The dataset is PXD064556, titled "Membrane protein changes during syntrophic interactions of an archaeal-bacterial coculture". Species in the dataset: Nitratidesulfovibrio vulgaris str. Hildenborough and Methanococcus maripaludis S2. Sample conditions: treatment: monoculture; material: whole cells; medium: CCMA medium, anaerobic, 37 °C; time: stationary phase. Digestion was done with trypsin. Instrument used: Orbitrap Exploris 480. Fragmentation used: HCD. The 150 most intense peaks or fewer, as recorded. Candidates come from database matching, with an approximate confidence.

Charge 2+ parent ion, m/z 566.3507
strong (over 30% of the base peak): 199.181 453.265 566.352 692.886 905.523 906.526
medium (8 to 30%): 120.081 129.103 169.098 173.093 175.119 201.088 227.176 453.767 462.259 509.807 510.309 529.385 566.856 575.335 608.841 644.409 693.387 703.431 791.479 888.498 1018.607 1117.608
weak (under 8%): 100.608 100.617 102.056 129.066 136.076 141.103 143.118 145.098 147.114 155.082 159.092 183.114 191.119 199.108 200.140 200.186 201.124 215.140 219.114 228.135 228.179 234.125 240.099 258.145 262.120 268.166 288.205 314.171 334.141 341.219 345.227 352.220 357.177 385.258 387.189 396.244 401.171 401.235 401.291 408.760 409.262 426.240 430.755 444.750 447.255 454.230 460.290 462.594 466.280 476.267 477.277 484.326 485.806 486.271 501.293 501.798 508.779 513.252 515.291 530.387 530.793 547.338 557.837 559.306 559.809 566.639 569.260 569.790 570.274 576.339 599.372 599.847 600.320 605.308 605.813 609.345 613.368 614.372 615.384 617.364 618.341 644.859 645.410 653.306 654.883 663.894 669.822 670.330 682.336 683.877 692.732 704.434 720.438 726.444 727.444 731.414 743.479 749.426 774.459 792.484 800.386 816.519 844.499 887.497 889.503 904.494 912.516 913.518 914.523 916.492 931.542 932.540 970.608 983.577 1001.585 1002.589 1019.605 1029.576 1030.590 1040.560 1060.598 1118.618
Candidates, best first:
- IINFDKLLR 99%
Modified residues: none
Calculated mass: 1130.6812 Da
Matched intensity: 57%
Source protein: Calcineurin-like phosphoesterase domain-containing protein (MMP1684, Q6LWM5)
Precursor neutral mass: 1130.687 Da
Identified fragments: y_1 = 175.119, y_2 = 288.205, y_3 = 401.291, y_4 = 529.385, y_5 = 644.409, y_6 = 791.479, y_6^2 = 396.244, y_7 = 905.523, y_7^2 = 453.265, y_8 = 1018.607, y_8^2 = 509.807, b_2 = 227.176, b_3 = 341.219, b_6 = 731.414, b_7 = 844.499, y_6-17 = 774.459, y_7-17 = 888.498, y_7-17^2 = 444.750, y_8-17 = 1001.585, y_8-17^2 = 501.293, a_2 = 199.181, precursor-17^2 = 557.837, precursor^2 = 566.352, internal-IN-28 = 200.140, internal-IN = 228.135, internal-NF-28 = 234.125, internal-NF = 262.120, immonium F = 120.081, a_2 isotope = 200.186, b_2 isotope = 228.179, y_7^2 isotope = 453.767, y_8-17^2 isotope = 501.798, y_8^2 isotope = 510.309, y_4 isotope = 530.387, precursor^2 isotope = 566.856, y_5 isotope = 645.410, y_6 isotope = 792.484, y_7-17 isotope = 889.503, y_7 isotope = 906.526, y_8-17 isotope = 1002.589, y_8 isotope = 1019.605
Probable co-eluting peptide: AEIPAVGEDIKVMGLR [z=3] - b_2 = 201.088, b_3 = 314.171, y_3 = 345.227, y_4 = 476.267, y_5 = 575.335, y_6 = 703.431, y_7 = 816.519, y_8 = 931.542, y_10 = 1117.608